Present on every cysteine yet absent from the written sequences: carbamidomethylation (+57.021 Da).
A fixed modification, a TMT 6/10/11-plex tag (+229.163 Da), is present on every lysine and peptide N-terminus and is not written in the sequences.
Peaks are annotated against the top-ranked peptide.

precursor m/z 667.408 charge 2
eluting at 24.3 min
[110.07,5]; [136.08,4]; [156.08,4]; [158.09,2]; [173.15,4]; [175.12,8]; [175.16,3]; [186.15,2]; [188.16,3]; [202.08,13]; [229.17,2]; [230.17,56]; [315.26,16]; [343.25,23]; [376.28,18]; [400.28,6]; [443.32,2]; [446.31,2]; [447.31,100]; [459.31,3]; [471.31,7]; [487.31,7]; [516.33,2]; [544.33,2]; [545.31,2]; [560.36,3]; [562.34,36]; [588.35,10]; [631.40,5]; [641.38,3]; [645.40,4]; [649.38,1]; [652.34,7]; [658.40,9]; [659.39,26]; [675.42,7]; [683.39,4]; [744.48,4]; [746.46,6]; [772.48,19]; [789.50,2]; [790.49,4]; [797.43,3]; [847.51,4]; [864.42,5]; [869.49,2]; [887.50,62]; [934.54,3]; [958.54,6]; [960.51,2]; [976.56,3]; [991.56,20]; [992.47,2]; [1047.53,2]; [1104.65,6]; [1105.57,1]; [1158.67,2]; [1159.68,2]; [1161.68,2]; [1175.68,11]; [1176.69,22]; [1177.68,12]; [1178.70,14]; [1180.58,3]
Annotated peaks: 376.28 -> y1, 447.31 -> y2, 562.34 -> y3, 675.42 -> y4, 746.46 -> y5, 847.51 -> y6, 934.54 -> y7, 991.56 -> y8, 343.25 -> b1, 400.28 -> b2, 487.31 -> b3, 588.35 -> b4, 659.39 -> b5, 772.48 -> b6, 887.50 -> b7, 958.54 -> b8, 544.33 -> y3-H2O, 545.31 -> y3-NH3, 641.38 -> b5-H2O, 869.49 -> b7-H2O, 315.26 -> a1, 459.31 -> a3, 560.36 -> a4, 631.40 -> a5, 744.48 -> a6, 658.40 -> p-H2O 2+, 230.17 -> tag ion
Assignment: IGSTALN[+0.9840]AK
Probability: 0.99
Modified residues: deamidation on N7; Molecular formula: C53[13C]8H106N12[15N]2O18; Calculated monoisotopic mass: 1332.8019 Da; Share of listed intensity explained: 72%; Bonds covered: 8 of 8; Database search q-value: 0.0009; Precursor neutral mass: 1332.801 Da; Residues whose order the peaks leave open: none

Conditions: The sample derives from Chryseobacterium sp. P567. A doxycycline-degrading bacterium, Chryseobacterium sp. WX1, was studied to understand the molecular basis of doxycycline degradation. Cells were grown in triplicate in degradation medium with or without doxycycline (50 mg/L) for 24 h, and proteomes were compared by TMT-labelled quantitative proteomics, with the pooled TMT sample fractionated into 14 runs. Experimental condition: strain: WX1; material: cells; time: 24 h; medium: doxycycline degradation medium. The digestion used trypsin. MS/MS on Orbitrap Exploris 480, fragmentation by HCD.